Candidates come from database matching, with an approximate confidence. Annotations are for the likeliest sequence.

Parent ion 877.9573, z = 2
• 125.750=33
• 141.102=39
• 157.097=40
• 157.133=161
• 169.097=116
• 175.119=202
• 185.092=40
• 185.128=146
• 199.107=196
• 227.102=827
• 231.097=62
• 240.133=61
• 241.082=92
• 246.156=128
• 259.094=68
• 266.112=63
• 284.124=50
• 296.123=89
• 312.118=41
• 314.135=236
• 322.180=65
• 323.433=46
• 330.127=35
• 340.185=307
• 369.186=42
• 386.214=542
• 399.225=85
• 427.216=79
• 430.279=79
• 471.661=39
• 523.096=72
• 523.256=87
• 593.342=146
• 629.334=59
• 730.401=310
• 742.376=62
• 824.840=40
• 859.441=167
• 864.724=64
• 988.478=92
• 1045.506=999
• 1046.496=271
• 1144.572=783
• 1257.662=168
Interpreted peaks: {"y_1 +R": 175.119, "y_2 +A": 246.156, "y_4 +AI": 430.279, "y_5 +Y": 593.342, "y_6 +H": 730.401, "y_7 +E": 859.441, "y_8 +E": 988.478, "y_9 +G": 1045.506, "y_9(2+)": 523.256, "y_10 +V": 1144.572, "y_11 +I": 1257.662, "y_11(2+)": 629.334, "y_13(2+) +PE": 742.376, "b_2 +AL": 185.128, "a_2": 157.133, "int(VG)": 157.097, "int(SP)": 185.092, "int(PE-CO)": 199.107, "int(PE)": 227.102, "int(EE-CO)": 231.097, "int(EE-H2O)": 241.082, "int(EE)": 259.094, "int(SPE-H2O)": 296.123, "int(SPE)": 314.135, "int(PEI)": 340.185, "int(EIVG)": 399.225, "int(LSPE)": 427.216}
Top candidate: ALSPEIVGEEHYAIAR 0.99
Molecular formula: C78H123N21O25
Intensity explained: 78%
Bond coverage: 12 of 15
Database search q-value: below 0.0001
Taxon: Priestia megaterium
Precursor neutral mass: 1753.900 Da
Order taken from the database: A1-L2, P4-E5, A13-I14

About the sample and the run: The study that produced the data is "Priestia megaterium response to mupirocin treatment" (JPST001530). Sample species: Priestia megaterium NBRC 15308 = ATCC 14581. The study examines the expression of two isoleucyl-tRNA synthetase genes (ileS1, constitutive; ileS2, stress-induced and conferring mupirocin resistance) in Priestia megaterium. Cells were grown under control conditions and with mupirocin, and their proteomes were analysed. Recorded for this sample: strain: NBRC 15308 (ATCC 14581). The peptides result from digestion with trypsin. Note that the instrument was Q Exactive.